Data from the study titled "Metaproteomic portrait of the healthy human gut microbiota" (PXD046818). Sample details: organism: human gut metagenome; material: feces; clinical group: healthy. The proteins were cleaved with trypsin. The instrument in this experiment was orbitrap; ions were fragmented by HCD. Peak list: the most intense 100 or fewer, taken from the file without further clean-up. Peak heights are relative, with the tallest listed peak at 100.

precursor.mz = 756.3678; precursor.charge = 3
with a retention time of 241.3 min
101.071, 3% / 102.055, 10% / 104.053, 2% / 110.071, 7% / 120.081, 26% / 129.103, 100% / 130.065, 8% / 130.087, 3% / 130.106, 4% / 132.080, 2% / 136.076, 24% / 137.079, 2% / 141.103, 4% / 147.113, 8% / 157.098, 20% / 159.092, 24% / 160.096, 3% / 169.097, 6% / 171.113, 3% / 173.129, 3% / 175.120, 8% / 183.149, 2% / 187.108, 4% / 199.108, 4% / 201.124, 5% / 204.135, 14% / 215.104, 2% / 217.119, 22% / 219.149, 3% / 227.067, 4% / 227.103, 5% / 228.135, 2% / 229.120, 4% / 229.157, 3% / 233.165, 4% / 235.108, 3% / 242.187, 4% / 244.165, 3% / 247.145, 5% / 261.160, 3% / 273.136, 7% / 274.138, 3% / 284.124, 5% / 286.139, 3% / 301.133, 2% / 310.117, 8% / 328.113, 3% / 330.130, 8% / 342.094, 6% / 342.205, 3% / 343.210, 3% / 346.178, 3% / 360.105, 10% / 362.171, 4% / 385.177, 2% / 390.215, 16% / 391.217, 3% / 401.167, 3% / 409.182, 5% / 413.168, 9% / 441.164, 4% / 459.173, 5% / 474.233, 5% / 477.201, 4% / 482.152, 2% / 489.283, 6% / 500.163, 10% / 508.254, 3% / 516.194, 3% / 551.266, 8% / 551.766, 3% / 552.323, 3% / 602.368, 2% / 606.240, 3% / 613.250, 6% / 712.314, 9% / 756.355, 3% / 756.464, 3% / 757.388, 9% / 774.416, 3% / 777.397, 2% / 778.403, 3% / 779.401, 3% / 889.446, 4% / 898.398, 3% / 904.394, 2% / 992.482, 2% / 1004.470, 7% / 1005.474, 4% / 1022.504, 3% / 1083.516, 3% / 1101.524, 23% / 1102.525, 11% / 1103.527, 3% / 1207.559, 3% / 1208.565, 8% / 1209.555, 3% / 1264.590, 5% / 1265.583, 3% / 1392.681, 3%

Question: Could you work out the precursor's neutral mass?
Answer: Result 2266.082 Da; calc: (m/z − 1.00728) × 3.

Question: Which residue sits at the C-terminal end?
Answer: It is lysine (K).

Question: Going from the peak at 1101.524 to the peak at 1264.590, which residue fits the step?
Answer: Gap of 163.066 observed, consistent with residue mass 163.063 for tyrosine (Y).

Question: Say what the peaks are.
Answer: 147.113 y1 +K, 204.135 y2 +G, 390.215 y3 +W, 489.283 y4 +V, 602.368 y5 +I, 774.416 y7 +GD, 889.446 y8 +D, 1004.470 y9 +N(+0.98), 1101.524 y10 +P, 551.266 y10 2+, 1264.590 y11 +Y, 1392.681 y12 +K, 157.098 b2 +GV, 286.139 b3 +E, 401.167 b4 +D, 516.194 b5 +D, 130.087 y1-NH3, 187.108 y2-NH3, 1083.516 y10-H2O, 129.103 a2, 201.124 int(VE-CO), 215.104 int(DV), 219.149 int(VF-CO), 229.120 int(VE), 233.165 int(FI-CO), 242.187 int(IK), 247.145 int(VF), 261.160 int(FI), 328.113 int(PN(+0.98)D), 330.130 int(DDV), 342.094 int(EDD-H2O), 360.105 int(EDD), 362.171 int(DVF), 459.173 int(VEDD), 477.201 int(DDVF), 500.163 int(PN(+0.98)DGD), 552.323 int(FIKY), 613.250 int(PN(+0.98)DGDI), 102.055 imm(E), 120.081 imm(F), 136.076 imm(Y), 159.092 imm(W), 130.106 a2 M+1, 137.079 imm(Y) M+1, 160.096 imm(W) M+1, 391.217 y3 M+1, 551.766 y10 2+ M+1, 1005.474 y9 M+1, 1102.525 y10 M+1, 1103.527 y10 M+2, 1265.583 y11 M+1

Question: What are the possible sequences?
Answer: GVEDDVFIKYPN(+0.98)DGDIVWGK
Chance of being right: 99%